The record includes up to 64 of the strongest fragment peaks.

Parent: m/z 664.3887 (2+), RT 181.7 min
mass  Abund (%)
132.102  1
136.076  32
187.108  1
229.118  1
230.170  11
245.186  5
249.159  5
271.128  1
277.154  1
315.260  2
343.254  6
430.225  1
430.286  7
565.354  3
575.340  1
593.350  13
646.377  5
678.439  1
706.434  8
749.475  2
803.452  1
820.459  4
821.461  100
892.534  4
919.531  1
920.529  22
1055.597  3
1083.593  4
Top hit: (+229.16)-IYSLDMK(+229.16) (confidence 65%)
Observed mass: 1326.763 Da
Assignments:
136.076 → imm Y
229.118 → internal LD
230.170 → cleaved tag
315.260 → a1
343.254 → b1
565.354 → a3
575.340 → b3-H2O
593.350 → b3
678.439 → a4
706.434 → b4
803.452 → b5-H2O
821.461 → b5

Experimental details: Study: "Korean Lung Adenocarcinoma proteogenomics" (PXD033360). Taxonomy: Homo sapiens. The sample: material: lung tissue; clinical group: never-smoker lung adenocarcinoma without EGFR or ALK alteration; extract: tryptic peptides, high-pH reversed-phase fraction, global proteome; fraction: 14. Proteolysis was carried out with trypsin. Fragmentation by HCD; spectra measured on Q Exactive.